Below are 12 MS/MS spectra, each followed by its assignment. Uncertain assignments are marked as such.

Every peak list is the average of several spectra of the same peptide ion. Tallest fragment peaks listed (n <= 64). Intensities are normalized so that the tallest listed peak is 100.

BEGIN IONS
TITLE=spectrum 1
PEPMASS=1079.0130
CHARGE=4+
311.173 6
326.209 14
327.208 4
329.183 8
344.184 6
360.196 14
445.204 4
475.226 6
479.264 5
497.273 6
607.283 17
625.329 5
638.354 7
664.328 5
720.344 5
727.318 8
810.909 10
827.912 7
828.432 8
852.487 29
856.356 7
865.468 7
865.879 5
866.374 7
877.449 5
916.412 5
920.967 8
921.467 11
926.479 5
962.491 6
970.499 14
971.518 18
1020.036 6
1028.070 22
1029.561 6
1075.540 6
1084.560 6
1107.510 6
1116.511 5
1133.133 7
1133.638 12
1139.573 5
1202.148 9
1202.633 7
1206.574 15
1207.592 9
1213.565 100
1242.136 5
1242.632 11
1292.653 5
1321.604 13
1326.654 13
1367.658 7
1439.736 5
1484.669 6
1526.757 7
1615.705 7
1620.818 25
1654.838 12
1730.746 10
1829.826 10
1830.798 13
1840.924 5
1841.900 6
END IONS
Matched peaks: y3 +ANR = 360.196; y4 +D = 475.226; y6 +HD = 727.318; y7 +E = 856.356; y9 +FL = 1116.511; y10 +P = 1213.565; y10^2 = 607.283; y11 +I = 1326.654; y12 +L = 1439.736; y13 +S = 1526.757; y15 +GA = 1654.838; y15^2 = 827.912; y16^2 +V = 877.449; y17 +S = 1840.924; y17^2 = 920.967; y18^2 +V = 970.499; y19^2 +V = 1020.036; y20^2 +Q[Deamidated] = 1084.560; y23^2 +STQ = 1242.632; b10 = 1107.510; b11 +V = 1206.574; b12 +D = 1321.604; b13 +Y = 1484.669; b14 +M = 1615.705; b15 +D = 1730.746; b15^2 = 865.879; b16 +V = 1829.826; y20-H2O^2 = 1075.540; y21-H2O^2 = 1139.573; internal-GASL = 329.183; b15^2+i = 866.374; y17^2+i = 921.467; b11+i = 1207.592; y17+i = 1841.900
Call: GESSLFSRDQVDYMDVSTQQ[Deamidated]VVSVGASLIPFLEHDDANR (80%); else GESSLFSRDQVDYMDVSTQ[Deamidated]QVVSVGASLIPFLEHDDANR (20%)

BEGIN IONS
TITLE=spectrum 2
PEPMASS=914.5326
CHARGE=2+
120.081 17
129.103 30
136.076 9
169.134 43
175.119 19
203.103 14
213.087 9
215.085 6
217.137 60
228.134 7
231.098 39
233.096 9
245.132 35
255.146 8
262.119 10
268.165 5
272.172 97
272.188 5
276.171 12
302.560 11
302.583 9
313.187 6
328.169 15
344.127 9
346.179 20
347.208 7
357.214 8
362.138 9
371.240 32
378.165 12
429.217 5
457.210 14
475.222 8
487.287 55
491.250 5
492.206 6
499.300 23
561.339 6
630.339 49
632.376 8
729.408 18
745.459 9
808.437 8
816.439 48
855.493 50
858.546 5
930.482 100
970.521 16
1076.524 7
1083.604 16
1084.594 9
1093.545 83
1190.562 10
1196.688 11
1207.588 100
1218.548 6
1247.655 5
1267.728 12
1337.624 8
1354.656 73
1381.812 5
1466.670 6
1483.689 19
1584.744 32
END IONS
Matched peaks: y5 = 487.287; y9 = 855.493; y10 +D = 970.521; y11 +I = 1083.604; y12 +L = 1196.688; y13 +A = 1267.728; b2 +FK = 276.171; b3 +A = 347.208; b5 +TL = 561.339; b6 +A = 632.376; b7 +L = 745.459; b8 +I = 858.546; y1-H2O = 129.103; immonium F = 120.081; y11+i = 1084.594
Call: FKATLALIDPASIPSGVK (90%)

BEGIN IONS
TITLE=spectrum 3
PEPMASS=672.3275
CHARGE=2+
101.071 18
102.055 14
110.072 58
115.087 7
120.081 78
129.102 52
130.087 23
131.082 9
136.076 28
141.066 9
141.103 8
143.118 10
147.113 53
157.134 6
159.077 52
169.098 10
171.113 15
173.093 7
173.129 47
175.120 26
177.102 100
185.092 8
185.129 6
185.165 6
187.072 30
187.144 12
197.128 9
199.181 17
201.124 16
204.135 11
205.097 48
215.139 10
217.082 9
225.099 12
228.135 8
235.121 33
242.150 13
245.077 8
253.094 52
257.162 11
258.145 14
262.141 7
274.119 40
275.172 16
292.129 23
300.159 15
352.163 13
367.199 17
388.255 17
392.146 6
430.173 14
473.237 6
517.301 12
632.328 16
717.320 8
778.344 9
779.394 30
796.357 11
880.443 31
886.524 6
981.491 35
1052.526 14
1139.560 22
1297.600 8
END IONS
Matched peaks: y1 +K = 147.113; y2 +Q = 275.172; y3 +L = 388.255; y4 +E = 517.301; y5 +D = 632.328; y6 +F = 779.394; y7 +T = 880.443; y8 +T = 981.491; y9 +A = 1052.526; y10 +S = 1139.560; b2 +GF = 205.097; b3 +S = 292.129; y1-H2O = 129.102; y1-NH3 = 130.087; y2-H2O = 257.162; y2-NH3 = 258.145; b3-H2O = 274.119; a2 = 177.102; internal-SA-CO = 131.082; internal-SA-H2O = 141.066; internal-SA = 159.077; internal-AT = 173.093; internal-DE-CO = 217.082; internal-LQ = 242.150; internal-DE = 245.077; internal-FDE = 392.146; immonium Q = 101.071; immonium E = 102.055; immonium F = 120.081
Call: GFSATTFDELQK (99%)

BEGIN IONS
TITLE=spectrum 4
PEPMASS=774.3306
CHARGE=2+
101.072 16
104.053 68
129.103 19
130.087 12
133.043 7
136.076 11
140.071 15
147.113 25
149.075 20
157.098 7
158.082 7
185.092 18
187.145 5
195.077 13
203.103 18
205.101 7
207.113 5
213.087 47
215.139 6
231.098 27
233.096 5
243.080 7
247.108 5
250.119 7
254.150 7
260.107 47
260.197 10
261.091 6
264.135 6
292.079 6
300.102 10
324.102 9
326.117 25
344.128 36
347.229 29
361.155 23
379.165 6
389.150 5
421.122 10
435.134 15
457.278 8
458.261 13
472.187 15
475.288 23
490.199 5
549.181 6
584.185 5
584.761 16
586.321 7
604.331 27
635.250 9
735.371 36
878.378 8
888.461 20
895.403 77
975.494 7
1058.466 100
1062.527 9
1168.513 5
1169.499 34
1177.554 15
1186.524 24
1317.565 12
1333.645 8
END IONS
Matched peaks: y1 +K = 147.113; y2 +L = 260.197; y3 +S = 347.229; y4 +Q = 475.288; y5 +E = 604.331; y6 +M = 735.371; y7 +C[Carbamidomethyl] = 895.403; y8 +Y = 1058.466; y9 +Q = 1186.524; y10 +M = 1317.565; b2 +ET = 231.098; b4 +MQ = 490.199; y1-H2O = 129.103; y1-NH3 = 130.087; y4-H2O = 457.278; y4-NH3 = 458.261; y5-H2O = 586.321; y7-NH3 = 878.378; y9-H2O = 1168.513; y9-NH3 = 1169.499; y9-H2O^2 = 584.761; b2-H2O = 213.087; b3-H2O = 344.128; b4-H2O = 472.187; b5-H2O = 635.250; a2 = 203.103; internal-TM-CO = 205.101; internal-TM = 233.096; internal-ME-H2O = 243.080; internal-MQ = 260.107; internal-ME = 261.091; internal-C[Carbamidomethyl]M = 292.079; internal-YC[Carbamidomethyl] = 324.102; internal-TMQ = 361.155; internal-MEQ = 389.150; internal-C[Carbamidomethyl]ME = 421.122; internal-C[Carbamidomethyl]MEQ = 549.181; internal-YC[Carbamidomethyl]ME = 584.185; immonium Q = 101.072; immonium M = 104.053; immonium C(cam) = 133.043; immonium Y = 136.076
Call: ETMQYC[Carbamidomethyl]MEQSLK (99%)

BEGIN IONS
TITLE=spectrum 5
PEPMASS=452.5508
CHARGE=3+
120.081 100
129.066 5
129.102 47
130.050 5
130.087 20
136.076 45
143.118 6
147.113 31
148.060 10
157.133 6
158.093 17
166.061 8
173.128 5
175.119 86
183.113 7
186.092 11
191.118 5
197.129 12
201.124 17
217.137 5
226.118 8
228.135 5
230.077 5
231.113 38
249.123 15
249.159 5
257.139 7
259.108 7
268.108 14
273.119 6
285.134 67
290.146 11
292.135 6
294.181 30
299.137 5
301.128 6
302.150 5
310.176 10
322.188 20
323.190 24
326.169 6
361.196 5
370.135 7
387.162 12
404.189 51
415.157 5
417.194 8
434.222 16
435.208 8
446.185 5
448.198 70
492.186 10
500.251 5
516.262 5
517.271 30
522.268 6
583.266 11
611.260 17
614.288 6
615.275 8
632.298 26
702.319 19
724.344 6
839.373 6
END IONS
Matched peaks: y1 +R = 175.119; y2 +D = 290.146; y3 +N = 404.189; y4 +L = 517.271; y5 +D = 632.298; b2 +FH = 285.134; b3 +Y = 448.198; b4 +Y = 611.260; b5 +L = 724.344; b6 +D = 839.373; y1-NH3 = 158.093; y2-NH3 = 273.119; y3-NH3 = 387.162; y4-NH3 = 500.251; y5-H2O = 614.288; y5-NH3 = 615.275; a2 = 257.139; a4 = 583.266; internal-LN = 228.135; internal-ND = 230.077; internal-HY = 301.128; immonium F = 120.081; immonium Y = 136.076
Call: FHYYLDLNDR (99%)

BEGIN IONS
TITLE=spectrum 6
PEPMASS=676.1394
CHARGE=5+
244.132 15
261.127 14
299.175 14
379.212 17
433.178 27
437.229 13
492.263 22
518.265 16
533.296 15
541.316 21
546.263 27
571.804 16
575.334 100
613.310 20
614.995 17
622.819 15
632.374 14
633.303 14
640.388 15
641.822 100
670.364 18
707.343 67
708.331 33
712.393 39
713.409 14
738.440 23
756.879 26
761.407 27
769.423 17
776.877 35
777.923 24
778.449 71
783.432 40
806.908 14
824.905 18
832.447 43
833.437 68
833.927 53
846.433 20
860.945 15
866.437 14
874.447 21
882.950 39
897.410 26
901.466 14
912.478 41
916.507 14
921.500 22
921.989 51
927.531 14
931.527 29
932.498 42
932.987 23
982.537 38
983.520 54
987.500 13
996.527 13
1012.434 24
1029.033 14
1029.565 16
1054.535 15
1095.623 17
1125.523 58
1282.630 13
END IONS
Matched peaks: y3 +GFR = 379.212; y5 +PV = 575.334; y6 +H = 712.393; y7 +A = 783.432; y8 +E = 912.478; y9 +A = 983.520; y9^2 = 492.263; y10 +A = 1054.535; y12^2 +GN = 613.310; y13 +G = 1282.630; y13^2 = 641.822; y14^2 +M = 707.343; y15^2 +V = 756.879; y20^3 = 670.364; b8 = 897.410; b9 +D = 1012.434; b10 +I = 1125.523; b17^2 = 932.987; y13-NH3^2 = 633.303; y20-NH3^2 = 996.527; b15-H2O^2 = 824.905; b16-H2O^2 = 874.447; internal-KN[Deamidated] = 244.132; internal-ANL = 299.175
Call: GAMTNHWVDIKN[Deamidated]ANLVVVMGGNAAEAHPVGFR (50%); else GAMTNHWVDIKNAN[Deamidated]LVVVMGGNAAEAHPVGFR (50%)

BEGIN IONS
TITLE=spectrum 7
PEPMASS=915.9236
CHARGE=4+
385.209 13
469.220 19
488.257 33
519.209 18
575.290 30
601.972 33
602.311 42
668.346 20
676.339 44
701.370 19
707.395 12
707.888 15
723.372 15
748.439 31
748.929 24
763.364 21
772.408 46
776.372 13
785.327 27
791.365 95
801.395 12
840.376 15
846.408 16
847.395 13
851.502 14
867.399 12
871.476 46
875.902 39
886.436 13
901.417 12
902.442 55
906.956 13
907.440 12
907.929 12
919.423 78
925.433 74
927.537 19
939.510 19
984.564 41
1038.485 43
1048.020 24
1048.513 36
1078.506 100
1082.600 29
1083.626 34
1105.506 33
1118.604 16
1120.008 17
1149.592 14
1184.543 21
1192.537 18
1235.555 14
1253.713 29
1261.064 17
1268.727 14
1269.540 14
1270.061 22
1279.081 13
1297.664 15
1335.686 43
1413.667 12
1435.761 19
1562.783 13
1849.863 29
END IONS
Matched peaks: y9 = 1105.506; y10 +S = 1192.537; b6 = 723.372; b7 +Y = 886.436; b12 = 1413.667; b14^2 +HE = 840.376; b15^2 +A = 875.902; b16 +V = 1849.863; b16^2 = 925.433; b18^2 +PE = 1038.485; b19^2 +Y = 1120.008; b20^2 +E = 1184.543; y8-NH3 = 902.442; b22-H2O^2 = 1269.540; internal-PEYE = 519.209; b22-H2O^2+i = 1270.061
Call: ETLLEHYSPDEVHEAVPEYETSWQDTSGKQR (90%)

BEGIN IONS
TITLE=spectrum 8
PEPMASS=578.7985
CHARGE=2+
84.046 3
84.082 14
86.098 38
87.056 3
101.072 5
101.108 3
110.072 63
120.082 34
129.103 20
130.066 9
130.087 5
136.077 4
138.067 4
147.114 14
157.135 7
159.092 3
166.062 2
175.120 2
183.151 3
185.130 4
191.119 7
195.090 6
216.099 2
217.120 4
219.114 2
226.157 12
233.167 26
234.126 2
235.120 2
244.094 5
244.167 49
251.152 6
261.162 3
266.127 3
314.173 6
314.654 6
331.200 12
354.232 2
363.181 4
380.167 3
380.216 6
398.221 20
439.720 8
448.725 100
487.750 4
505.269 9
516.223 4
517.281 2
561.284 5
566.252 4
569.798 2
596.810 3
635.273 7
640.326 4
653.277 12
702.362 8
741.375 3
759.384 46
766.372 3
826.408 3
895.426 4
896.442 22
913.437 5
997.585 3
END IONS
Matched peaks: y1 +K = 147.114; y2 +P = 244.167; y3 +S = 331.200; y4 +W = 517.281; y6 +GQ = 702.362; y7 +G = 759.384; y8 +H = 896.442; y8^2 = 448.725; y9^2 +L = 505.269; b2 +FL = 261.162; b3 +H = 398.221; b6 +GGQ = 640.326; b7 +W = 826.408; b8 +S = 913.437; y1-H2O = 129.103; y1-NH3 = 130.087; y2-H2O = 226.157; y3-NH3 = 314.173; y7-H2O = 741.375; y8-H2O^2 = 439.720; b8-H2O = 895.426; a2 = 233.167; precursor-H2O^2 = 569.798; internal-HG = 195.090; internal-LH = 251.152; internal-HGGQ = 380.167; immonium Q-NH3 = 84.046; immonium K-NH3 = 84.082; immonium L/I = 86.098; immonium Q = 101.072; immonium K = 101.108; immonium H = 110.072; immonium F = 120.082; immonium W = 159.092
Call: FLHGGQWSPK (99%)

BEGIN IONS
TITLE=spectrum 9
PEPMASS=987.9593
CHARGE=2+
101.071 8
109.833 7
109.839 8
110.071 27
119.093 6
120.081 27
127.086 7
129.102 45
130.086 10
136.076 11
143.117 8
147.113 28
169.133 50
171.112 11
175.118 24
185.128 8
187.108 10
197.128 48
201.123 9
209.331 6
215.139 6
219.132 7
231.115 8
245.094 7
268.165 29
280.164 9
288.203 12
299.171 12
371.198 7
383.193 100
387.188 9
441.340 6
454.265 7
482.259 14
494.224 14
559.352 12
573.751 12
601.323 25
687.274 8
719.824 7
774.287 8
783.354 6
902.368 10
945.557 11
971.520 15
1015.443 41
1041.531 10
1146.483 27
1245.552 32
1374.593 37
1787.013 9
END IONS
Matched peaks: y2 +VT = 219.132; y6 = 601.323; b6 = 687.274; b7 +S = 774.287; b8 +Q = 902.368; b9 +I = 1015.443; b10 +M = 1146.483; b10^2 = 573.751; b11 +V = 1245.552; b12 +E = 1374.593; y2-H2O = 201.123; y4-H2O = 387.188; y15-H2O^2 = 783.354; b2-H2O = 245.094; internal-PVA = 268.165; internal-PVAD = 383.193; internal-PVADV = 482.259; immonium Q = 101.071; immonium H = 110.071; immonium F = 120.081
Call: FDETGHSQIMVEPVADVT (90%)

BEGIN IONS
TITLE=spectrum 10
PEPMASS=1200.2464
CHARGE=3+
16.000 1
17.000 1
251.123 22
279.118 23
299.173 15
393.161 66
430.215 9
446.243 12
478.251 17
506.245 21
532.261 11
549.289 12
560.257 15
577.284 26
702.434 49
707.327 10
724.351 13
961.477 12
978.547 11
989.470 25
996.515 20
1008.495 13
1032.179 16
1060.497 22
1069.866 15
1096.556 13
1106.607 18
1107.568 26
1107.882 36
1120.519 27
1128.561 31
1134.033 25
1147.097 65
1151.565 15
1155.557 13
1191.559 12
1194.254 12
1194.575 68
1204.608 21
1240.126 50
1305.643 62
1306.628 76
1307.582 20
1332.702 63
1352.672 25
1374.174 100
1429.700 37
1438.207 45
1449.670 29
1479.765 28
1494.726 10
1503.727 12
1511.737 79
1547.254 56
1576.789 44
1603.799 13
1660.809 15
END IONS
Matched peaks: y6 = 702.434; y8 +FE = 978.547; y9 +Q = 1106.607; y11 +PE = 1332.702; y12 +F = 1479.765; y16^2 = 996.515; y18^2 +AE = 1096.556; y19^2 +T = 1147.097; y20^2 +D = 1204.608; y21^2 +A = 1240.126; y22^2 +M = 1305.643; y23^2 +H = 1374.174; y24^2 +Q = 1438.207; y25^2 +F = 1511.737; y26^2 +A = 1547.254; y27^2 +L = 1603.799; y28^2 +N = 1660.809; b2 +FM = 279.118; b3 +N = 393.161; b4 +L = 506.245; b5 +A = 577.284; b6 +F = 724.351; b8 +QH = 989.470; b9 +M = 1120.519; b10 +A = 1191.559; b18^2 = 1060.497; b19^2 +F = 1134.033; y24-NH3^2 = 1429.700; b5-NH3 = 560.257; b6-NH3 = 707.327; a2 = 251.123; a4 = 478.251; a5 = 549.289; a8 = 961.477; precursor-H2O^3 = 1194.254; precursor-NH3^3 = 1194.575; internal-NLA = 299.173; internal-MNLA = 430.215; internal-NLAF = 446.243
Call: FMNLAFQHMADTAERLNEFPEQFEPLFGLR (99%)

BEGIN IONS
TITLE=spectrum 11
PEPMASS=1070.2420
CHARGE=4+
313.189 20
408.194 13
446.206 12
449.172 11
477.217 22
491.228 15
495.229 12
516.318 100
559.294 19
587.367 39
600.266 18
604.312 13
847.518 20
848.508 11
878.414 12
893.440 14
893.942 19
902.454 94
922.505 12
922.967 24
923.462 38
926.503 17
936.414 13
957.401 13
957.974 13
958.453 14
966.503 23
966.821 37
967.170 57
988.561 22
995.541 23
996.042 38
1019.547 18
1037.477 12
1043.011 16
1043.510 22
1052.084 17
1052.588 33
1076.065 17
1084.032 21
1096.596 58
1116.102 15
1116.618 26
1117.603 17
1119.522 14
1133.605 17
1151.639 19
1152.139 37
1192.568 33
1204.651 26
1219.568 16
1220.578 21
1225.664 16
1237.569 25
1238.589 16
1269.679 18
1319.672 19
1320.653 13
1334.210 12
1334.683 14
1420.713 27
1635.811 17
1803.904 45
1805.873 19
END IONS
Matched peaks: y5 = 516.318; y6 +A = 587.367; y8 +LF = 847.518; y10 +GD = 1019.547; y11 +N = 1133.605; y12 +A = 1204.651; y13 +D = 1319.672; y14 +T = 1420.713; y16 +SQ = 1635.811; y18 +PA = 1803.904; y18^2 = 902.454; y21^2 +SFE = 1084.032; y25^3 = 878.414; b5 = 491.228; b6 +L = 604.312; b12 = 1238.589; y18-H2O^2 = 893.440; y18-NH3^2 = 893.942; y19-H2O^2 = 957.974; y19-NH3^2 = 958.453; b11-H2O = 1119.522; b12-H2O = 1220.578; internal-PSK = 313.189; internal-PYF = 408.194; internal-PYFS = 495.229; internal-PASQTD = 600.266; y8+i = 848.508; y13+i = 1320.653
Call: GGVNYLFDN[Deamidated]GVTPYFSYSESFEPASQTDANGDLFAPSKGK (90%)

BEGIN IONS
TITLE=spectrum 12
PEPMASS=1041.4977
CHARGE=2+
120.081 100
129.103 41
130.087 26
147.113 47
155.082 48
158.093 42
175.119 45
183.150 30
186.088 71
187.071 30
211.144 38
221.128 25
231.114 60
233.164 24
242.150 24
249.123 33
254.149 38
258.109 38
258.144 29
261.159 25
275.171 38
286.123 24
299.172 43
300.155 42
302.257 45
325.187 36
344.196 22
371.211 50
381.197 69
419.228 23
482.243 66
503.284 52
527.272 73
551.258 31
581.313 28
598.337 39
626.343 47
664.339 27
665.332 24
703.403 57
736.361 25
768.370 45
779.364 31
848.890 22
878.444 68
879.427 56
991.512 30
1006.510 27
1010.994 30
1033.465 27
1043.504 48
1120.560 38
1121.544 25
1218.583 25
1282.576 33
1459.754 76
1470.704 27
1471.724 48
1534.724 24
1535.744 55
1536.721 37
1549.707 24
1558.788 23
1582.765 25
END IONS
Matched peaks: y1 +K = 147.113; y2 +Q = 275.171; y14 = 1534.724; b2 +FT = 249.123; b4 +LG = 419.228; y1-H2O = 129.103; y1-NH3 = 130.087; y2-NH3 = 258.144; y9-CH4SO = 1033.465; b2-H2O = 231.114; b3-H2O = 344.196; a2 = 221.128; immonium F = 120.081
Call: FTLGEPGVALNDVM[Oxidation]TDMQK (80%); else FTLGEPGVALNDVMTDM[Oxidation]QK (10%)

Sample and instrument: Species sampled: Escherichia coli. Fragmentation was carried out by HCD.